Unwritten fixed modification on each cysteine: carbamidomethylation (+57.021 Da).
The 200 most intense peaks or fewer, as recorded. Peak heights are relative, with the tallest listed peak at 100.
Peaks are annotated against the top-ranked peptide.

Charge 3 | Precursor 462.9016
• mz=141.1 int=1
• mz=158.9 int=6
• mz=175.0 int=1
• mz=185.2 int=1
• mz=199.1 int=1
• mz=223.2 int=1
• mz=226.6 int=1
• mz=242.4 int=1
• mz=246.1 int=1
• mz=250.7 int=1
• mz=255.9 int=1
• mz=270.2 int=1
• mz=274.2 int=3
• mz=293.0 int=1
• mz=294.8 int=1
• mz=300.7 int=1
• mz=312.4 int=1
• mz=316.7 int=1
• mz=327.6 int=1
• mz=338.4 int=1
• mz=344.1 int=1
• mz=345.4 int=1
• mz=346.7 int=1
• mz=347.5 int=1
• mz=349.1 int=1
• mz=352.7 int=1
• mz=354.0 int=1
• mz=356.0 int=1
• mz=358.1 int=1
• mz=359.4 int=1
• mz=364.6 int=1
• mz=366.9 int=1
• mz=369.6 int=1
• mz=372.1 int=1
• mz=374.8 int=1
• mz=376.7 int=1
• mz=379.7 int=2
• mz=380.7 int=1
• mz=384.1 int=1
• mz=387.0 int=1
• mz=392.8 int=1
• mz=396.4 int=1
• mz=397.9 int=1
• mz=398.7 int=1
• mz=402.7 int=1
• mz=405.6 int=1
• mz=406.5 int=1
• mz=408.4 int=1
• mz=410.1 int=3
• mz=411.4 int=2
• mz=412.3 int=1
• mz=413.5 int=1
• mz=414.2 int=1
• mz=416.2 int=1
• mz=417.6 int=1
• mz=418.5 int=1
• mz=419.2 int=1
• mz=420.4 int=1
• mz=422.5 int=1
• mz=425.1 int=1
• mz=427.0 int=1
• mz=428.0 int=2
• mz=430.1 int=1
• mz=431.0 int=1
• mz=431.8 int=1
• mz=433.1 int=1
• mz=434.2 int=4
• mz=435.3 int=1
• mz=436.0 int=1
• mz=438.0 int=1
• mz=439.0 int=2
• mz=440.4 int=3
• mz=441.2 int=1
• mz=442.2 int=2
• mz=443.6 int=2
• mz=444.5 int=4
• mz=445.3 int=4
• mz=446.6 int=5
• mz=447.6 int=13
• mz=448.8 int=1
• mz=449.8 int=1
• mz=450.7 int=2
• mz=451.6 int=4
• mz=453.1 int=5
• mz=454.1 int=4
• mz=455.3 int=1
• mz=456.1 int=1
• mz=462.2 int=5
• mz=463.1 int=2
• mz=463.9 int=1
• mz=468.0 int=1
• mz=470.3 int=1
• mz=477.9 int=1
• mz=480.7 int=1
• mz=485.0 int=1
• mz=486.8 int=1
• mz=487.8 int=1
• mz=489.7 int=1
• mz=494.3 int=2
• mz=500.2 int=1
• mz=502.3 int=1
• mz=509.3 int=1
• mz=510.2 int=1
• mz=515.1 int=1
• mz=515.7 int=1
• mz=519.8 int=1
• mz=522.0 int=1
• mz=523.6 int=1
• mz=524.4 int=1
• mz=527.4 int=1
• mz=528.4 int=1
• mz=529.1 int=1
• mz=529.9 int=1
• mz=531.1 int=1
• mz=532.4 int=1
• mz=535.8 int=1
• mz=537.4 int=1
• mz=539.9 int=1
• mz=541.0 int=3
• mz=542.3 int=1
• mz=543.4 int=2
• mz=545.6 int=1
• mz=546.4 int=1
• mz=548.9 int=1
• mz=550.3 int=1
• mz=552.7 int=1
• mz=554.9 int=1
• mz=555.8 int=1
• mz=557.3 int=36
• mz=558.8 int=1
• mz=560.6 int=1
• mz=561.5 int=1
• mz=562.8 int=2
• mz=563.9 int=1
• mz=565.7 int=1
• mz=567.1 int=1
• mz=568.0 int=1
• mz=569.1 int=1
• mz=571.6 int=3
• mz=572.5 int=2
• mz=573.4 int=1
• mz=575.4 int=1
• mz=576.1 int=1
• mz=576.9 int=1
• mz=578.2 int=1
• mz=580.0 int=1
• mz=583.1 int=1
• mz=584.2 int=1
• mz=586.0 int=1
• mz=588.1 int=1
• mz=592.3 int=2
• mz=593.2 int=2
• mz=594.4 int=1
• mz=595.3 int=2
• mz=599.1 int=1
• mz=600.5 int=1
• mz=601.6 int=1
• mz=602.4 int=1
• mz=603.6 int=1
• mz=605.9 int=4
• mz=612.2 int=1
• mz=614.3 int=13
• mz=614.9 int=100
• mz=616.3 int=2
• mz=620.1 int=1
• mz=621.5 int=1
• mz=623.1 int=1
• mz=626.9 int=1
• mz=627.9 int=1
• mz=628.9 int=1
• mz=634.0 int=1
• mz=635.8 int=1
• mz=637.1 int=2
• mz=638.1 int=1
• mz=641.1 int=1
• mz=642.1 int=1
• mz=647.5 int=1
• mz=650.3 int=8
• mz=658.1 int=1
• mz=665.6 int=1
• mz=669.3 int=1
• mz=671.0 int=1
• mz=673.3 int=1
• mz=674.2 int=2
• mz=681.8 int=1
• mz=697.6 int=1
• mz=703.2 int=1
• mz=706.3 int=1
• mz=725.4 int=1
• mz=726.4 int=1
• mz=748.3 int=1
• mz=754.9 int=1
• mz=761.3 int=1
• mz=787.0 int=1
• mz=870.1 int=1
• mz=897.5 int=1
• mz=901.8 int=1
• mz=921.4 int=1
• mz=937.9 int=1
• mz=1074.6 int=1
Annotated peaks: {"447.6": "y4", "451.6": "y9(2+)", "614.9": "y12(2+)", "650.3": "y13(2+)", "434.2": "y13(3+)", "274.2": "b3", "605.9": "y12-H2O(2+)", "557.3": "b6 or y11(2+)", "448.8": "y4+i"}
Peptide: SADPDALNGVDGKK
Estimated confidence: confident
Chemical formula: C57H95N17O23
Calculated mass: 1385.6787 Da
Precursor mass error: +3.1 ppm
Cleavages seen: 5 of 13
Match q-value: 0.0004
Protein: PepS aminopeptidase (C8U37_11095, A0A2T5IK37)
Position in protein: 105-118
Taxon: Trichococcus patagoniensis
Observed mass: 1385.683 Da

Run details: Species sampled: Trichococcus patagoniensis. Experimental condition: strain: DSM 18806T; material: cells; treatment: growth at 0 °C; extract: French press lysate, in-gel tryptic digest; fraction: gel slice c. Protease used: trypsin. Fragmentation was carried out by CID, with LTQ Orbitrap as the instrument. Expect fragment mass errors of up to 0.5 m/z.